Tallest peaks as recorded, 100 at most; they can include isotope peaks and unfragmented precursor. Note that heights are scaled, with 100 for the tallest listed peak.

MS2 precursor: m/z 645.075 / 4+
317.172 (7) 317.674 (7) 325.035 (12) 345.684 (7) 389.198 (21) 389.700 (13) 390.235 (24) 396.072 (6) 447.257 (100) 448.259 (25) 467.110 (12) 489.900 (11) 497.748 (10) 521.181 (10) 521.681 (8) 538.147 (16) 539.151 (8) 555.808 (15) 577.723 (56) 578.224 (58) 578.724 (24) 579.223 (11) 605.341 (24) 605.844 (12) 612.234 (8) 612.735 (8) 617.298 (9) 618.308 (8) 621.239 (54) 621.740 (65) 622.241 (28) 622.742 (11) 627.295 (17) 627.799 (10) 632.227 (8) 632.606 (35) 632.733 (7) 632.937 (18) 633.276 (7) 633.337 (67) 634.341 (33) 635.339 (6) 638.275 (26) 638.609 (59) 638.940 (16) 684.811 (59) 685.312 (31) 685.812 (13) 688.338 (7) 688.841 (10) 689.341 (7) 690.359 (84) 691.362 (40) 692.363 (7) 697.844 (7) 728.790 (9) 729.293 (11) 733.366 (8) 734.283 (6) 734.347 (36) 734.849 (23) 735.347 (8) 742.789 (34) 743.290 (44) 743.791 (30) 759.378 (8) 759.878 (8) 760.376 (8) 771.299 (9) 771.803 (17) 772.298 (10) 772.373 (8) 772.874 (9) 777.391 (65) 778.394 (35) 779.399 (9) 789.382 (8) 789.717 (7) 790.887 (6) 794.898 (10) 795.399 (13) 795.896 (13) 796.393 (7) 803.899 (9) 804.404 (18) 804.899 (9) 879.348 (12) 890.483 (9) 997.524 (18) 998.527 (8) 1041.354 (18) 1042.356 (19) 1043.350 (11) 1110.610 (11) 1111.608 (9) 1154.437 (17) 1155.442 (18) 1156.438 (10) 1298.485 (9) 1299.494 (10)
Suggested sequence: none found

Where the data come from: Organism of origin: Homo sapiens. Sample details: treatment: DSSO cross-linking. Protease for the digest: trypsin. Mass spectrometer: Orbitrap Fusion ETD. Fragmentation method: CID.